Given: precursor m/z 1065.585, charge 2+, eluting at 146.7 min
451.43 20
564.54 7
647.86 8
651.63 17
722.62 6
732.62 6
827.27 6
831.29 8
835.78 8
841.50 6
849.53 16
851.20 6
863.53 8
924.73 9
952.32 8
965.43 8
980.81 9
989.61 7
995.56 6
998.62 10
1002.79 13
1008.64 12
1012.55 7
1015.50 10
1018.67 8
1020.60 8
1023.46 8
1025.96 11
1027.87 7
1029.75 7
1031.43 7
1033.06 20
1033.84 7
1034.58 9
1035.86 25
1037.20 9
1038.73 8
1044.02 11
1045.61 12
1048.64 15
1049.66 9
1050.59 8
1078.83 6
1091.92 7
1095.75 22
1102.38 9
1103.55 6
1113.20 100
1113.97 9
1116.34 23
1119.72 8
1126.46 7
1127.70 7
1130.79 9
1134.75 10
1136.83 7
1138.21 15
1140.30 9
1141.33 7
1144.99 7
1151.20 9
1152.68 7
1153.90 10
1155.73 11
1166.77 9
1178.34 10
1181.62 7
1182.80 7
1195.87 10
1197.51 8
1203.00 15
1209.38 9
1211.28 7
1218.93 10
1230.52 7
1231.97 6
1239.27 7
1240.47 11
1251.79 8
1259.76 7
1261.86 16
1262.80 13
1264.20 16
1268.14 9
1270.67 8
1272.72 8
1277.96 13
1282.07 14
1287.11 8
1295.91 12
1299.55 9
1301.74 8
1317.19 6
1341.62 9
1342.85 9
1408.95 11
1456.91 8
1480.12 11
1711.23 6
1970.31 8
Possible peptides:
* [TMTpro]-DLNSDMDSILASLK[TMTpro] [99%]
Modified residues: a TMTpro tag on the N-terminus and a TMTpro tag on K14
Elemental formula: C79[13C]14H158N18[15N]4O31S
Matched intensity: 18%
Bond coverage: 9 of 13
Taxon: Homo sapiens
Residues whose order the peaks leave open: L2-D5, S8-I9
Marked peaks:
1035.86  y7
1095.75  b7
451.43  y1
651.63  y3
849.53  b5
1282.07  y9
1295.91  b9
1480.12  b11
1408.95  b10
980.81  b6
835.78  y5
564.54  y2
1078.83  b7-NH3
722.62  y4
1711.23  y13

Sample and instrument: The sample was obtained from Homo sapiens. The protein sample was treated with trypsin for digestion. Peptides were fragmented with CID. The fragment scans are low resolution (about ±0.5 m/z).